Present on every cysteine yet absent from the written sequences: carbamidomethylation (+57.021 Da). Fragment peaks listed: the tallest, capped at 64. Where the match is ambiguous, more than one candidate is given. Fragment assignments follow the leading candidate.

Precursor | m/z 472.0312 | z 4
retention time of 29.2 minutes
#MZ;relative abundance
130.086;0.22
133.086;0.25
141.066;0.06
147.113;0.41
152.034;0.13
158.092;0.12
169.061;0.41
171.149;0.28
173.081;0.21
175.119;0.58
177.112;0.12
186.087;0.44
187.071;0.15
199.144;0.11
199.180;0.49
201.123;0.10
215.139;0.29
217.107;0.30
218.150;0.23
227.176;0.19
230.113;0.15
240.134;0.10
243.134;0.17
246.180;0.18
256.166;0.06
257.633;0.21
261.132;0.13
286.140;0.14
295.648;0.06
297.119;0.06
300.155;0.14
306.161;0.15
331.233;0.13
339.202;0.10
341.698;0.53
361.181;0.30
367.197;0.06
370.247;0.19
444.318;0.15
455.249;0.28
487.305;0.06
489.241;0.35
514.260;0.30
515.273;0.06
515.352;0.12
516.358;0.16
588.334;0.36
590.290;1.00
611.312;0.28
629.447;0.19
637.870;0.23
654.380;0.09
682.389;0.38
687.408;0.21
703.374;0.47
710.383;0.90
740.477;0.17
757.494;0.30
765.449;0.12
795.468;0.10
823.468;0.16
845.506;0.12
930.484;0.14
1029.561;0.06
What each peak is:
mz,ion
130.086,y1-NH3
147.113,y1
199.180,a2
227.176,b2
246.180,y2
444.318,y4
487.305,y9²⁺
588.334,y11²⁺
637.870,y12²⁺
687.408,y13²⁺
765.449,y15²⁺
845.506,y8
Likeliest peptide: ILEGVVVSDKGDKTVVVK 0.99
Mods: none | Molecular formula: C84H149N21O27 | Calculated mass: 1884.0932 Da | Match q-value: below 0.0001 | Protein: Small ribosomal subunit protein uS17 (rpsQ, B8H4E3) | Precursor neutral mass: 1884.096 Da | Order not fixed by the main ion series: G4-V5, S8-D9, G11-T14
Looks chimeric with: LERDPVITQADR/3 at m/z 471.59, with y1 175.119, b2 243.134, y3 361.181, y4 489.241, b4 514.260, y5 590.290, b5 611.312, y6 703.374, b6 710.383, b7 823.468

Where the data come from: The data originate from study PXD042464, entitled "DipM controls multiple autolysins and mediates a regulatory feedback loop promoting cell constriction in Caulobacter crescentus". The sample was obtained from Caulobacter vibrioides. Sample details: strain: NA1000 derivative; material: cells; extract: anti-FLAG co-immunoprecipitation after formaldehyde crosslinking. The peptides result from digestion with trypsin. Acquisition details: instrument Q Exactive Plus, fragmentation HCD.